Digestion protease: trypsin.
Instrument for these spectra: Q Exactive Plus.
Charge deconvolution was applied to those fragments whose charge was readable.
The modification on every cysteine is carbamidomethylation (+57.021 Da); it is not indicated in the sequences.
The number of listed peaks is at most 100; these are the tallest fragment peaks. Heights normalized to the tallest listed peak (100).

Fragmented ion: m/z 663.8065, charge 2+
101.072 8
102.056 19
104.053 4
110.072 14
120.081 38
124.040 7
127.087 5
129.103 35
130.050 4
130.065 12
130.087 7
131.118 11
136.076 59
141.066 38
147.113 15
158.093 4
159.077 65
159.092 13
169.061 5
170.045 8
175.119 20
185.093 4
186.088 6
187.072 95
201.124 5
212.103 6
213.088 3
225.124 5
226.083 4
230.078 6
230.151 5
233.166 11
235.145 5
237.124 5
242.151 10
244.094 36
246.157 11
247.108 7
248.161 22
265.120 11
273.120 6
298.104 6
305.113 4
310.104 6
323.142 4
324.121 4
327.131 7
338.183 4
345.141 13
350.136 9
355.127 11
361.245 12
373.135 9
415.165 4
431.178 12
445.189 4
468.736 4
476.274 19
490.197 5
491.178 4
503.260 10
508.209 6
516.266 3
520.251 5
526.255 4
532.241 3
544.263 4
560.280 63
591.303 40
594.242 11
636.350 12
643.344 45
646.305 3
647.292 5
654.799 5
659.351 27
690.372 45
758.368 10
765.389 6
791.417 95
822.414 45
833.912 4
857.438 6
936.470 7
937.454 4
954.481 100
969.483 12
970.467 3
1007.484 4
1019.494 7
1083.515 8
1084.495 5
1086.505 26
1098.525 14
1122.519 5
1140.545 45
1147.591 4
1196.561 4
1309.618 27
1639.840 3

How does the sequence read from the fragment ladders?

Neutral precursor mass: 1325.598 Da, from m/z 663.8065 at charge 2+.

y series, reading in from the C-terminus, initial value water plus a proton (19.018):
y1 147.113: +128.095 = K
y2 248.161: +101.048 = T
y3 361.245: +113.084 = L/I
y4 476.274: +115.029 = D
y5 591.303: +115.029 = D
y6 690.372: +99.069 = V
y7 791.417: +101.045 = T
y8 954.481: +163.064 = Y
y9 1083.515: +129.034 = E
y10 1140.545: +57.030 = G
From the end of the y ladder to the whole peptide (MH+): 186.06 = a gap that fits W, or A + D, or E + G (order open)

Stepping through the b ions from the N-terminus, beginning from a proton (1.007):
b 187.072: +186.065 = a gap that fits W, or A + D, or E + G (order open)
b 244.094: +57.022 = G
b 373.135: +129.041 = E

Partial sequence: [186.065]GEYTVDDLTK. L is written for L/I.

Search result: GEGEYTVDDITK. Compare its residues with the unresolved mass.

186.065 Da is GE, whose residues add up to 186.064.
The peptide's calculated mass is 1325.599 Da.

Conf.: secure
Fragment annotation:
m/z 102.056: immonium E
m/z 129.103: y1-18
m/z 130.087: y1-17
m/z 136.076: immonium Y
m/z 147.113: y1
m/z 159.077: a2
m/z 169.061: b2-18
m/z 187.072: b2
m/z 201.124: int TV
m/z 226.083: b3-18
m/z 230.151: y2-18
m/z 237.124: int YT-28
m/z 244.094: b3
m/z 247.108: int YT-18
m/z 248.161: y2
m/z 265.120: int YT
m/z 345.141: a4
m/z 350.136: int GEY
m/z 355.127: b4-18
m/z 361.245: y3
m/z 373.135: b4
m/z 431.178: int TVDD
m/z 468.736: y8-18^2
m/z 476.274: y4
m/z 591.303: y5
m/z 654.799: parent-18^2
m/z 690.372: y6
m/z 791.417: y7
m/z 936.470: y8-18
m/z 937.454: y8-17
m/z 954.481: y8
m/z 1083.515: y9
m/z 1140.545: y10